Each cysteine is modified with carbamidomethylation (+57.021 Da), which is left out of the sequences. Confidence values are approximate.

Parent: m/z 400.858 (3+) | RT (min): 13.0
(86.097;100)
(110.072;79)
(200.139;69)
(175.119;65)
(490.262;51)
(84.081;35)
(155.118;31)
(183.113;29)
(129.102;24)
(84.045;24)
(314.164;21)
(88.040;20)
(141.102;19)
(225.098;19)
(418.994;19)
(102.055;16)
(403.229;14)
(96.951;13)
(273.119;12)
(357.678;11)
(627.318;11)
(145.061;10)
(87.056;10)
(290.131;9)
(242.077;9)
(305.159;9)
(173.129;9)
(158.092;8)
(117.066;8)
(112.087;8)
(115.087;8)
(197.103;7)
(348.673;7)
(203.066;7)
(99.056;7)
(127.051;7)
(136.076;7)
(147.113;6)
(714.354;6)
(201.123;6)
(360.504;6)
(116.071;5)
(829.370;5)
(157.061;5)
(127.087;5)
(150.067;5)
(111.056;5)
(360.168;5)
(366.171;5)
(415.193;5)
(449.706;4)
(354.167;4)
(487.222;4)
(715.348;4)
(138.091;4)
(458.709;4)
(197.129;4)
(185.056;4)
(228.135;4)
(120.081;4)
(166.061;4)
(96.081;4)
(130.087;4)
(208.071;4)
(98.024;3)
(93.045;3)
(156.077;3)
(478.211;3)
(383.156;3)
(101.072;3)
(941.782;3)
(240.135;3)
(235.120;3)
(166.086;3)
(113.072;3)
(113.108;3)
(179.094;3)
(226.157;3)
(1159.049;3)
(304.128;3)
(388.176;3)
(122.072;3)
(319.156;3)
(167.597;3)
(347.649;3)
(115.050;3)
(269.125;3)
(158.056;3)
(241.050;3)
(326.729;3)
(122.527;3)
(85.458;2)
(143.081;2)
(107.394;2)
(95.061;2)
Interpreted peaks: 175.119 is y1; 403.229 is y3; 490.262 is y4; 627.318 is y5; 314.164 is y5^2+; 714.354 is y6; 357.678 is y6^2+; 829.370 is y7; 415.193 is y7^2+; 458.709 is y8^2+; 228.135 is b2; 158.092 is y1-NH3; 273.119 is y2-NH3; 305.159 is y5-H2O^2+; 348.673 is y6-H2O^2+; 449.706 is y8-H2O^2+; 478.211 is y9-H2O^2+; 87.056 is a1; 200.139 is a2; 117.066 is internal-GS-CO; 127.051 is internal-GS-H2O; 145.061 is internal-GS; 173.129 is internal-SL-CO; 183.113 is internal-SL-H2O; 185.056 is internal-SD-H2O; 197.103 is internal-SH-CO; 201.123 is internal-SL; 203.066 is internal-SD; 225.098 is internal-SH; 86.097 is L/I immonium; 88.040 is D immonium; 110.072 is H immonium; 112.087 is R-NH3 immonium
ID: NIGSDSHSLDR (confidence 99%)
Formula: C47H77N17O20; Monoisotopic mass: 1199.5531 Da; Share of listed intensity explained: 62%; Cleavages seen: 8 of 10; Order not fixed by the main ion series: N1-I2, L9-D10

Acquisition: The peptides result from digestion with trypsin. Precursor fragmentation: HCD.